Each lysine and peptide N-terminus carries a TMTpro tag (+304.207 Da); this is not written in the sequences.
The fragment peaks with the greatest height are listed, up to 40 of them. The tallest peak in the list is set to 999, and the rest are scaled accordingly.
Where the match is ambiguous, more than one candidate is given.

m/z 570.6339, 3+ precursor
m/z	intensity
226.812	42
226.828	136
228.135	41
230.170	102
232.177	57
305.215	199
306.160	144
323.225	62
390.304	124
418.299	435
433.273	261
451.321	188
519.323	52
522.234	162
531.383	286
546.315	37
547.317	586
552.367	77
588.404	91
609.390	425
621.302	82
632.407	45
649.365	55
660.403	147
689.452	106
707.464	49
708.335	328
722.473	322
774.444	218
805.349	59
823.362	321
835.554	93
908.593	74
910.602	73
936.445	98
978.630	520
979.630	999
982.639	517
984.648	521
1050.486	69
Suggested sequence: QNLNIDSVSEMR (prob. 0.99)
Elemental formula: C64[13C]7H121N19[15N]2O25S
Monoisotopic mass: 1708.8739 Da
Explained intensity: 34%
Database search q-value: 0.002
Precursor neutral mass: 1708.880 Da
Order taken from the database: S9-E10, M11-R12
Interpreted peaks: 305.22 (tag ion), 306.16 (y2), 433.27 (b1), 519.32 (a2), 522.23 (y4), 547.32 (b2), 621.30 (y5), 632.41 (a3), 660.40 (b3), 708.34 (y6), 774.44 (b4), 805.35 (y7-18), 823.36 (y7), 936.45 (y8), 1050.49 (y9)

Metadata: Enzyme: trypsin. The instrument was Orbitrap Fusion Lumos.